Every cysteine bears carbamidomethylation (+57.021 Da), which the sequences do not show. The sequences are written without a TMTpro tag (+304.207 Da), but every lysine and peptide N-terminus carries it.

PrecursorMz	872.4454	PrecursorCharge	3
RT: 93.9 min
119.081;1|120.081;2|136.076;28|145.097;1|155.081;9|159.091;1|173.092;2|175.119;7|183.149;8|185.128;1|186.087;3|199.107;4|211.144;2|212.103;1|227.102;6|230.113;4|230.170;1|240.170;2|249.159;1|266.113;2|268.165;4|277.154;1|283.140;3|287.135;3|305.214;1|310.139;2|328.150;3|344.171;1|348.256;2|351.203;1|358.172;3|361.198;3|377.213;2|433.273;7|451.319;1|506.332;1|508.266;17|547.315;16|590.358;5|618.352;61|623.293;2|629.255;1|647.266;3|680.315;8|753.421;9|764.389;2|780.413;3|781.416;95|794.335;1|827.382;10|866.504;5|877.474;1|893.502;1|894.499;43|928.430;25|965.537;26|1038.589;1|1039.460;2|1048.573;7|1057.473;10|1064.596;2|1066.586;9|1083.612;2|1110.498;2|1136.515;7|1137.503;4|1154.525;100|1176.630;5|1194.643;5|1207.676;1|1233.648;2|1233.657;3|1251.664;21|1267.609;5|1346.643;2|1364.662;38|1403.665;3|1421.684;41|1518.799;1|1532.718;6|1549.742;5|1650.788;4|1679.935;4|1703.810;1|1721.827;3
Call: QNAYIATQGPLPETFGDFWR (confidence 99%)
Molecular formula: C115[13C]7H176N28[15N]2O34
Calculated mass: 2614.3141 Da
Mass error: +0.1 ppm
Bond coverage: 19 of 19
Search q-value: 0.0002
Neutral mass: 2614.314 Da
Peak labels: 175.12 y1 | 361.20 y2 | 508.27 y3 | 623.29 y4 | 680.32 y5 | 827.38 y6 | 928.43 y7 | 1057.47 y8 | 1154.53 y9 | 1267.61 y10 | 1364.66 y11 | 1421.68 y12 | 1549.74 y13 | 1650.79 y14 | 1721.83 y15 | 433.27 b1 | 547.32 b2 | 618.35 b3 | 781.42 b4 | 894.50 b5 | 965.54 b6 | 1066.59 b7 | 1194.64 b8 | 1251.66 b9 | 344.17 y2-NH3 | 1039.46 y8-H2O | 1136.52 y9-H2O | 1137.50 y9-NH3 | 1346.64 y11-H2O | 1403.67 y12-H2O | 1532.72 y13-NH3 | 1703.81 y15-H2O | 764.39 b4-NH3 | 877.47 b5-NH3 | 1048.57 b7-H2O | 1176.63 b8-H2O | 1233.66 b9-H2O | 590.36 a3 | 753.42 a4 | 866.50 a5 | 1038.59 a7 | 145.10 internal-AT-CO | 155.08 internal-GP | 173.09 internal-AT | 183.15 internal-PL-CO | 185.13 internal-IA | 186.09 internal-NA | 199.11 internal-PE-CO | 211.14 internal-PL | 212.10 internal-TQ-H2O | 227.10 internal-PE | 230.11 internal-TQ | 249.16 internal-YI-CO | 268.17 internal-GPL | 277.15 internal-YI | 283.14 internal-QGP | 287.14 internal-TQG | 310.14 internal-PET-H2O | 328.15 internal-PET | 358.17 internal-ATQG | 647.27 internal-PETFGD | 120.08 imm(F) | 136.08 imm(Y) | 159.09 imm(W) | 305.21 cleaved tag

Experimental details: The biological material was derived from Rattus norvegicus. Sample details: material: hippocampus; time: aged (70 weeks old at start); tmt mix: ethanol gavage and water gavage rats; fraction: 17. Proteolysis: trypsin. Mass spectrometer: Q Exactive HF.